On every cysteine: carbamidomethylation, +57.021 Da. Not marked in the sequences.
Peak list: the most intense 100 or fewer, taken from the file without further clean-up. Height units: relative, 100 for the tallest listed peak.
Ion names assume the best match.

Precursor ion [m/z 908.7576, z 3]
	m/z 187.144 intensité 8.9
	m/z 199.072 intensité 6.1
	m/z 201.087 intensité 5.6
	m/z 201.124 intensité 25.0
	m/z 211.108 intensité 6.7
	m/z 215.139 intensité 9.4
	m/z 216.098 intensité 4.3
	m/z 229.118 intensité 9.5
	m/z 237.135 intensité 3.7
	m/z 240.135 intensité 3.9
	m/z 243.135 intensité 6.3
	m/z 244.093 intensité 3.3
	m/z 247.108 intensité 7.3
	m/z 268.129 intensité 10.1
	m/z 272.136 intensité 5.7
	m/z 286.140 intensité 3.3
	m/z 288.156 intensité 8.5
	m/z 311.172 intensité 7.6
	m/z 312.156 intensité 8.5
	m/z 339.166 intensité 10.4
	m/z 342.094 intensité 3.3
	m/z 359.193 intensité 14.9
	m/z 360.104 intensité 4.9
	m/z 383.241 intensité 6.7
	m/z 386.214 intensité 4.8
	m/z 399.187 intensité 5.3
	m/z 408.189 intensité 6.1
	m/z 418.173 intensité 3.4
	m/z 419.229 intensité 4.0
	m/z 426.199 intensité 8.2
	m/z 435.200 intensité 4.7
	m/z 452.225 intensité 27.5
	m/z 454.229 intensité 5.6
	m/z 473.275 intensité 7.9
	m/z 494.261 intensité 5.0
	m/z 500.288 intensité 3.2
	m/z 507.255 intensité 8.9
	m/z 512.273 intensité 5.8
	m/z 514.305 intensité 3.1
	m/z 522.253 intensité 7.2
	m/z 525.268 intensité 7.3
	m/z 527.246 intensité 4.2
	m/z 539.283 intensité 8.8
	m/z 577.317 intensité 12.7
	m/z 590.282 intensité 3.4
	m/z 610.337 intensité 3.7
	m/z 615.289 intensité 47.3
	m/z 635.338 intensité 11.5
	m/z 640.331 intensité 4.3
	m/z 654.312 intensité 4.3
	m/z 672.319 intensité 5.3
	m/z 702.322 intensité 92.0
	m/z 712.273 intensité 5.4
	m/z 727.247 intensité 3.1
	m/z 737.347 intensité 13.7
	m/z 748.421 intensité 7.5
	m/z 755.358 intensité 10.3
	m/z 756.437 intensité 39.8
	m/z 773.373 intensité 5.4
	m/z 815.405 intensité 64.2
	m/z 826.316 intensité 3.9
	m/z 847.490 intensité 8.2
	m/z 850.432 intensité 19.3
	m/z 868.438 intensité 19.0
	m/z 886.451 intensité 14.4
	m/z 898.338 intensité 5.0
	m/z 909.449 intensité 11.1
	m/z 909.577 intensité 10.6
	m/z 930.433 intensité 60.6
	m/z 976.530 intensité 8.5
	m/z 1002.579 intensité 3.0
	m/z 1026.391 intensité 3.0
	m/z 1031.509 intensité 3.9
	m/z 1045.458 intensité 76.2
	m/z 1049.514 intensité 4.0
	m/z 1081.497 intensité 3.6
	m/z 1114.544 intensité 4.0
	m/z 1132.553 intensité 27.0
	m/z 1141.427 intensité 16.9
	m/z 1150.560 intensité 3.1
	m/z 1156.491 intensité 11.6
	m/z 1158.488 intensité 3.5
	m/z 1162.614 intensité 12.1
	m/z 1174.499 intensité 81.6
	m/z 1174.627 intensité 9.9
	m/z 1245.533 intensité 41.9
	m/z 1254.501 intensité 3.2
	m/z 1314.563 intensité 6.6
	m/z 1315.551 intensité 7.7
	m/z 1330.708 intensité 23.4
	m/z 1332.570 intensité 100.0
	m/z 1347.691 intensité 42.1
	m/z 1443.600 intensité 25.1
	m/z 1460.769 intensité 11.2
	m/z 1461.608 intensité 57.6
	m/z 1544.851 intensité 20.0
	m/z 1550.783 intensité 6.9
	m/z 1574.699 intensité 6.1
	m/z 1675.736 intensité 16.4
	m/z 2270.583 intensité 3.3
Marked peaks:
m/z 452.225: y3+
m/z 615.289: y4+
m/z 702.322: y5+
m/z 815.405: y6+
m/z 930.433: y7+
m/z 1045.458: y8+
m/z 1174.499: y9+
m/z 1245.533: y10+
m/z 1332.570: y11+
m/z 1461.608: y12+
m/z 1574.699: y13+
m/z 1675.736: y14+
m/z 229.118: b2+
m/z 286.140: b3+
m/z 672.319: b7+
m/z 773.373: b8+
m/z 886.451: b9+
m/z 1049.514: b10+
m/z 1150.560: b11+
m/z 272.136: y2-NH3+
m/z 435.200: y3-NH3+
m/z 1156.491: y9-H2O+
m/z 1314.563: y11-H2O+
m/z 1315.551: y11-NH3+
m/z 1443.600: y12-H2O+
m/z 211.108: b2-H2O+
m/z 268.129: b3-H2O+
m/z 339.166: b4-H2O+
m/z 426.199: b5-H2O+
m/z 525.268: b6-H2O+
m/z 654.312: b7-H2O+
m/z 755.358: b8-H2O+
m/z 868.438: b9-H2O+
m/z 1031.509: b10-H2O+
m/z 1132.553: b11-H2O+
m/z 201.124: a2+
m/z 187.144: internal TI-CO
m/z 201.087: internal AE
m/z 215.139: internal TI
m/z 216.098: internal GAS
m/z 243.135: internal IE
m/z 342.094: internal EDD-H2O
m/z 360.104: internal EDD
m/z 527.246: internal LSYY
Top candidate: EVGASVETIYTIESAEDDLSYYNR
Estimated confidence: confident, 99%
Formula: C118H178N28O46; Monoisotopic mass: 2723.2450 Da; Mass error: +2.2 ppm; Cleavages seen: 17 of 23; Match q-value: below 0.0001

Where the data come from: Experimental condition: organism: Treponema phagedenis; material: cell pellet. The protease here was trypsin. Recorded on Q Exactive.